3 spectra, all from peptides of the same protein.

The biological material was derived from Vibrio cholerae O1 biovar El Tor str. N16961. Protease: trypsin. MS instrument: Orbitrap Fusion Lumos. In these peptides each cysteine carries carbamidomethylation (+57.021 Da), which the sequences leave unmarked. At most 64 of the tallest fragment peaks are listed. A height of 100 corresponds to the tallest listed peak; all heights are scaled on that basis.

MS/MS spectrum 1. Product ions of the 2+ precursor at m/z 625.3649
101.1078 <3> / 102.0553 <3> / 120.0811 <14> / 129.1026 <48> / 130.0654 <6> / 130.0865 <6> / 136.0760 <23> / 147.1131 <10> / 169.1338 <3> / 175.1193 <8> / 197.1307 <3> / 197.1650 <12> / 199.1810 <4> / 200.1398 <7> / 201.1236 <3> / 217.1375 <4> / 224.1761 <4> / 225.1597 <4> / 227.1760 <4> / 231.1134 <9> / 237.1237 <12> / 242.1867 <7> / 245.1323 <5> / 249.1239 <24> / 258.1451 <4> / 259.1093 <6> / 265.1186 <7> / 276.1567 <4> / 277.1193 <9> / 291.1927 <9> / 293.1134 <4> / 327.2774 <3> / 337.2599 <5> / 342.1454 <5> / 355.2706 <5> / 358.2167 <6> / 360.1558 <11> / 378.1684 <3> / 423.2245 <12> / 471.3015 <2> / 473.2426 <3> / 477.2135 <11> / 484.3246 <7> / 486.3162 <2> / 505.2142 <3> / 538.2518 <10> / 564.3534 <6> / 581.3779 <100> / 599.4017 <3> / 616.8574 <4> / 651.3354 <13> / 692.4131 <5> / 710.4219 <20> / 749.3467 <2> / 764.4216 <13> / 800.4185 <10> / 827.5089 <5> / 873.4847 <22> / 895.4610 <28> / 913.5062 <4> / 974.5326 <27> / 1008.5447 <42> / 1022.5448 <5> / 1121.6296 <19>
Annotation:
y1 147.1131
y2 276.1567
y3 423.2245
y4 538.2518
y5 651.3354
y6 764.4216
y7 895.4610
y8 1008.5447
y9 1121.6296
b2 242.1867
b3 355.2706
b4 486.3162
b5 599.4017
b7 827.5089
y1-H2O 129.1026
y1-NH3 130.0865
y2-H2O 258.1451
b2-H2O 224.1761
b2-NH3 225.1597
b3-H2O 337.2599
b5-H2O++ 291.1927
a1 101.1078
a3 327.2774
prec-NH3++ 616.8574
int(LI-CO) 199.1810
int(IM-CO) 217.1375
int(LI) 227.1760
int(IM) 245.1323
int(FE-CO) 249.1239
int(FE-H2O) 259.1093
int(FE) 277.1193
int(LIM) 358.2167
int(LIMI) 471.3015
int(MILD) 473.2426
E immonium 102.0553
F immonium 120.0811
Top candidate: KLIMILDFEK
Probability correct: 99%

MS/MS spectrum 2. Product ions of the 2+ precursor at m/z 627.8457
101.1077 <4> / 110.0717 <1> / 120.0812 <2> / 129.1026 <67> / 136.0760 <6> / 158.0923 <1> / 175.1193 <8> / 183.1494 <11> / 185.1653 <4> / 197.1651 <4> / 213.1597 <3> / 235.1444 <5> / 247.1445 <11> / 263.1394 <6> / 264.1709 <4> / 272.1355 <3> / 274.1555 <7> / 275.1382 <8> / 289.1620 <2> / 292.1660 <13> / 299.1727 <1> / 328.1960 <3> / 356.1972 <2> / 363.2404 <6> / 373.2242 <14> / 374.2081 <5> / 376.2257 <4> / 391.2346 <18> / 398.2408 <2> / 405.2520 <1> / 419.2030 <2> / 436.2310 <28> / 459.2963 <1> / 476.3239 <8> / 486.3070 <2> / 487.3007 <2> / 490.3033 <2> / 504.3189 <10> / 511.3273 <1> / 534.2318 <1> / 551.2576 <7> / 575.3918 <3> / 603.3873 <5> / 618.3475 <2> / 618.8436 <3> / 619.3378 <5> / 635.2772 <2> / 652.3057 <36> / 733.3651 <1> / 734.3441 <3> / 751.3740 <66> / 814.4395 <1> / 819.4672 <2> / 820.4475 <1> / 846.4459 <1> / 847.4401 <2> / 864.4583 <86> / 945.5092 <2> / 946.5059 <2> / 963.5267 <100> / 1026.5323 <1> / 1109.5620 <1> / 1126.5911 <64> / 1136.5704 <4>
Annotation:
y1 175.1193
y2 289.1620
y3 436.2310
y4 551.2576
y5 652.3057
y6 751.3740
y7 864.4583
y8 963.5267
y9 1126.5911
b2 292.1660
b3 391.2346
b4 504.3189
b5 603.3873
b7 819.4672
y1-NH3 158.0923
y2-NH3 272.1355
y3-NH3 419.2030
y4-NH3 534.2318
y5-NH3 635.2772
y6-H2O 733.3651
y6-NH3 734.3441
y7-H2O 846.4459
y7-NH3 847.4401
y8-H2O 945.5092
y8-NH3 946.5059
y9-NH3 1109.5620
b2-H2O 274.1555
b2-NH3 275.1382
b3-H2O 373.2242
b3-NH3 374.2081
b4-H2O 486.3070
a1 101.1077
a2 264.1709
a3 363.2404
a4 476.3239
a5 575.3918
prec-H2O++ 618.8436
prec-NH3++ 619.3378
int(VI-CO) 185.1653
int(VI) 213.1597
int(YV-CO) 235.1444
int(YV) 263.1394
int(YVI) 376.2257
F immonium 120.0812
Y immonium 136.0760
Top candidate: KYVIVTDFNR
Probability correct: 99%

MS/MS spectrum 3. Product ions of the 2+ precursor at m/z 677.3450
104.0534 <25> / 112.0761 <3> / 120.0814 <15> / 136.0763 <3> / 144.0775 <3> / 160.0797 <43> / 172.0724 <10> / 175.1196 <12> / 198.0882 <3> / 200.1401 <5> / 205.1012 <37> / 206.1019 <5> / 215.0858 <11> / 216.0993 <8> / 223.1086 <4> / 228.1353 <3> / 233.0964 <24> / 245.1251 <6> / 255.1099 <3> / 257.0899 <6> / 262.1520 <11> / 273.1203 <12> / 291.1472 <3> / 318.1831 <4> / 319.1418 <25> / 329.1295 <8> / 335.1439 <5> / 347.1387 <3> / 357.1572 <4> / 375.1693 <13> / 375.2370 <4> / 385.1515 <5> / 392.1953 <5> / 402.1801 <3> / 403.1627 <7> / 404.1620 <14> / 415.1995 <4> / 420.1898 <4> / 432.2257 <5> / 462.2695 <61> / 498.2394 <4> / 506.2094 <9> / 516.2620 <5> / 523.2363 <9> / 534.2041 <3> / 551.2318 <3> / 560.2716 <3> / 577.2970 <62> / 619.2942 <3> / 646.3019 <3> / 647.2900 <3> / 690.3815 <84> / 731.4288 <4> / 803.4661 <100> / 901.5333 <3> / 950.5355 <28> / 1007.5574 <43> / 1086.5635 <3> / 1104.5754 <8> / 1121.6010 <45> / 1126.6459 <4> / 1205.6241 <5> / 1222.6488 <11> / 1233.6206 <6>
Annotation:
y1 175.1196
y2 262.1520
y3 375.2370
y4 462.2695
y5 577.2970
y6 690.3815
y7 803.4661
y8 950.5355
y9 1007.5574
y10 1121.6010
y11 1222.6488
b2 233.0964
b3 347.1387
b4 404.1620
b5 551.2318
y2-NH3 245.1251
y5-NH3 560.2716
y10-NH3 1104.5754
y11-NH3 1205.6241
b2-H2O 215.0858
b3-H2O 329.1295
b5-NH3 534.2041
b6-H2O 646.3019
b6-NH3 647.2900
a2 205.1012
a3 319.1418
a5 523.2363
int(NG-CO) 144.0775
int(NG) 172.0724
int(TN-H2O) 198.0882
int(TN) 216.0993
int(TNG-H2O) 255.1099
int(TNG) 273.1203
int(GFL) 318.1831
int(TNGF) 420.1898
int(NGFL) 432.2257
M immonium 104.0534
F immonium 120.0814
a2 13C 206.1019
Top candidate: MTNGFLIDSISR
Probability correct: 99%

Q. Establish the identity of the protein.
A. Chemotaxis protein CheV (VC_1602, Q9KRN4).

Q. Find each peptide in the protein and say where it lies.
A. KYVIVTDFNR (98-107), MTNGFLIDSISR (108-119), KLIMILDFEK (152-161).

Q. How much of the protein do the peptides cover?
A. 32 of 328 residues covered (10%).